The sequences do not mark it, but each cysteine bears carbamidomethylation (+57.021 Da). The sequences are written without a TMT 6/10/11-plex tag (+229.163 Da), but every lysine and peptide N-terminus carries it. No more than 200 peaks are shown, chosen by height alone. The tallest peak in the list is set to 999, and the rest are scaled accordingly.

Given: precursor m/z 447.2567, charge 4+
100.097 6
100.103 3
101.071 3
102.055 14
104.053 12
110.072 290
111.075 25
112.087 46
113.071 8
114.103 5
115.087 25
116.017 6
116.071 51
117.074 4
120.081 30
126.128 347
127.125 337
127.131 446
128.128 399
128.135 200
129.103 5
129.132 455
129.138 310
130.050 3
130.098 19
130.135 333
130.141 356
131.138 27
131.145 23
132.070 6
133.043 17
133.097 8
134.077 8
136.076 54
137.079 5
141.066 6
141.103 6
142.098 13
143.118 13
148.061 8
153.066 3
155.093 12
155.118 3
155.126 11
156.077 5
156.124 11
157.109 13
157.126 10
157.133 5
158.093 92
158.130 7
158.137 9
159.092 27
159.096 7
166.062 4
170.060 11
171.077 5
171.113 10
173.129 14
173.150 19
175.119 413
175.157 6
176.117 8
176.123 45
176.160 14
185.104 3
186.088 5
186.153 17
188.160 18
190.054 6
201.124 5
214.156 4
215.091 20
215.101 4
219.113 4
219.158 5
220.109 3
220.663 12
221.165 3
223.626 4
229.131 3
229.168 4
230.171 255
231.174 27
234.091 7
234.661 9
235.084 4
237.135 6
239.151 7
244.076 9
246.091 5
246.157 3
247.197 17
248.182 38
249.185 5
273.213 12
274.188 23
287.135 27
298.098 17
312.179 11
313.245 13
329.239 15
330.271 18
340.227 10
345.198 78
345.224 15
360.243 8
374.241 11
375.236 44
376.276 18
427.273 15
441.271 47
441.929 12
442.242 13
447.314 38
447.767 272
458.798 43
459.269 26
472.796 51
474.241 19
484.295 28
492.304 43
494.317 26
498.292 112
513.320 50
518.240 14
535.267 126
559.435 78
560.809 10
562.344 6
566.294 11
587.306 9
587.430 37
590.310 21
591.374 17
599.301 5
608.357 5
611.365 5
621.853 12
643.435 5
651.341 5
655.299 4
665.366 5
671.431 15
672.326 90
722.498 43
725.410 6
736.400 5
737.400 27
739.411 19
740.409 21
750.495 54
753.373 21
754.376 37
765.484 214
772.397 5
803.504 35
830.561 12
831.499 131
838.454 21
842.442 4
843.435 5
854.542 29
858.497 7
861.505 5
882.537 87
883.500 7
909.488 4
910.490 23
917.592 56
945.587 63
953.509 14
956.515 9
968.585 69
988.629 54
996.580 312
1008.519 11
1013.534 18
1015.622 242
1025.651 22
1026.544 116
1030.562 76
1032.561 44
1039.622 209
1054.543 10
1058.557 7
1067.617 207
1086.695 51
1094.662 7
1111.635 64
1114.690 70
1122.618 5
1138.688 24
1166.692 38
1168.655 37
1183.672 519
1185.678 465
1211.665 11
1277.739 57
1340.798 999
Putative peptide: N(+0.98)EKIAVHCTVR
Match confidence: confident
Modified residues: deamidation on N1 | Molecular formula: C71[13C]8H134N20[15N]2O22S | Monoisotopic mass: 1784.9973 Da | Bond coverage: 10 of 10 | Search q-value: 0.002 | Protein: Large ribosomal subunit protein uL5 (RPL11, P62913) | Residues: 65-75 | Organism: Homo sapiens | Neutral mass: 1784.998 Da
Peak annotations:
175.119 → y1
274.188 → y2
375.236 → y3
535.267 → y4
672.326 → y5
345.198 → b1
474.241 → b2
831.499 → b3
472.796 → b4(2+)
1015.622 → b5
1114.690 → b6
157.109 → y1-H2O
158.093 → y1-NH3
518.240 → y4-NH3
655.299 → y5-NH3
803.504 → a3
1086.695 → a6
671.431 → int(EKIA)
102.055 → immonium E
110.072 → immonium H
112.087 → immonium R-NH3
133.043 → immonium C(cam)
230.171 → cleaved tag
126.128 → reporter ion
127.125 → reporter ion
127.131 → reporter ion
128.128 → reporter ion
128.135 → reporter ion
129.132 → reporter ion
129.138 → reporter ion
130.135 → reporter ion
130.141 → reporter ion
131.138 → reporter ion
131.145 → reporter ion
111.075 → immonium H+i
176.123 → y1+i
231.174 → cleaved tag+i

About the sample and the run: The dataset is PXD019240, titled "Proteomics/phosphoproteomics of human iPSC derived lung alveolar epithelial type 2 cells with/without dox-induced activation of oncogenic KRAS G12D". Taxonomy: Homo sapiens. Sample details: strain: iPSC line with NKX2-1 GFP and SFTPC tdTomato reporters; material: iPSC-derived alveolar epithelial type 2 cells; genotype: doxycycline-inducible KRAS G12D in AAVS1; extract: whole proteome; tmt mix: doxycycline vs vehicle. Proteolytic enzyme: trypsin. For these measurements the instrument was Q Exactive HF-X. Charge deconvolution was applied to those fragments whose charge was readable.